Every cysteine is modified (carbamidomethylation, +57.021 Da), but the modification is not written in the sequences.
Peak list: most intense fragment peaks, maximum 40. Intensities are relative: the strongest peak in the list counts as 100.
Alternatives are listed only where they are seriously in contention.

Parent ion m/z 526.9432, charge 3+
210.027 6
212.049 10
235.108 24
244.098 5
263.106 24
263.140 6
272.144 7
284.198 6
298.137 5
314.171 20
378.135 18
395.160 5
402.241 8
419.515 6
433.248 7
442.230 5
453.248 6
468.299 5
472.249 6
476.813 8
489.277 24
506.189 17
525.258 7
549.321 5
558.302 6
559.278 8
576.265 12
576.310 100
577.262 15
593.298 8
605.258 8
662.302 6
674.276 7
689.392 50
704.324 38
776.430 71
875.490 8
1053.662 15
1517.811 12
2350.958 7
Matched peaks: y(3)+ = 402.241, y(4)+ = 489.277, y(5)+ = 576.310, y(6)+ = 689.392, y(7)+ = 776.430, y(8)+ = 875.490, b(3)+ = 314.171, b(5)+ = 576.265, b(6)+ = 704.324, y(4)-NH3+ = 472.249, y(5)-H2O+ = 558.302, y(5)-NH3+ = 559.278, internal DFDQ = 506.189
Interpretation: VVDFDQVSLSSLNR 99%
Molecular formula: C68H111N19O24; Calculated mass: 1577.8049 Da; Bonds covered: 8 of 13; Source protein: tRNA threonylcarbamoyladenosine dehydratase 2 (TCD2, P36101); Position in protein: 115-128; Taxon: Saccharomyces cerevisiae

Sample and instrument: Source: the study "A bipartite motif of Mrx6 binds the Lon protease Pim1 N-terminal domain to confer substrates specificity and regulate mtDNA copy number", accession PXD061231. The sample was prepared from Saccharomyces cerevisiae. Sample details: material: mitochondria. The digestion used trypsin. What were the spectra measured on? impact II. These are deconvoluted peaks, so an ion of higher charge, the precursor included, can appear at its 1+ m/z.